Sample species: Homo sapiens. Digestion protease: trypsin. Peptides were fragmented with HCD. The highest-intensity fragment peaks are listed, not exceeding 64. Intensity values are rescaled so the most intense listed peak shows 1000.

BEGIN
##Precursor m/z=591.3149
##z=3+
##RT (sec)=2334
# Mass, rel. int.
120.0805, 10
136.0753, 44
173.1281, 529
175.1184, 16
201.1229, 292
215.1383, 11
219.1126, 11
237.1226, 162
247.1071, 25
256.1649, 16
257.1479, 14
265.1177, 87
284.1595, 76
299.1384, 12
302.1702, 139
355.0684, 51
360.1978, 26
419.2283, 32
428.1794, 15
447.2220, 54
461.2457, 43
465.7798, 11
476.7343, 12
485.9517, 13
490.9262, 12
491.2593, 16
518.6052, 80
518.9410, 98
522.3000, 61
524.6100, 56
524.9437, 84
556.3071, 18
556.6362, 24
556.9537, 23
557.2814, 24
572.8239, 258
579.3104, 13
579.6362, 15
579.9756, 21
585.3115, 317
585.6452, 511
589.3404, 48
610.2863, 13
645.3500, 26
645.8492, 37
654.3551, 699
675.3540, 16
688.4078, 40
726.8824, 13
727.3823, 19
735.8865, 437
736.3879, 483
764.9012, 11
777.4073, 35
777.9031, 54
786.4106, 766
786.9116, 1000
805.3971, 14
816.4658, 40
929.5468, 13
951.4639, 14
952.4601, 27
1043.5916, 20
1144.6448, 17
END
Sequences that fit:
1. SLTYYTNLQVKTGQR [confident]
Mods: none
Molecular formula: C78H126N22O25
Mass error: -2.0 ppm
Bond coverage: 12 of 14
Stretches of unproven order: S1-L2, G13-Q14
Peak identities: 136.08: imm Y, 173.13: a2+, 175.12: y1+, 201.12: b2+, 215.14: internal-LT, 237.12: internal-TY-CO, 247.11: internal-TY-H2O, 265.12: internal-TY, 284.16: b3-H2O+, 302.17: b3+, 360.20: y3+, 428.18: internal-TYY, 447.22: b4-H2O+, 461.25: y4+, 490.93: y12+++, 491.26: y12+++ iso1, 522.30: y9++, 524.61: y13+++, 524.94: y13+++ iso1, 572.82: y10++, 585.31: p-H2O+++, 585.65: p-H2O+++ iso1, 589.34: y5+, 610.29: b5-H2O+, 645.35: y11-H2O++, 645.85: y11-H2O++ iso1, 654.36: y11++, 688.41: y6+, 735.89: y12++, 736.39: y12++ iso1, 777.41: y13-H2O++, 777.90: y13-NH3++, 786.41: y13++, 786.91: y13++ iso1, 816.47: y7+, 929.55: y8+, 1043.59: y9+, 1144.64: y10+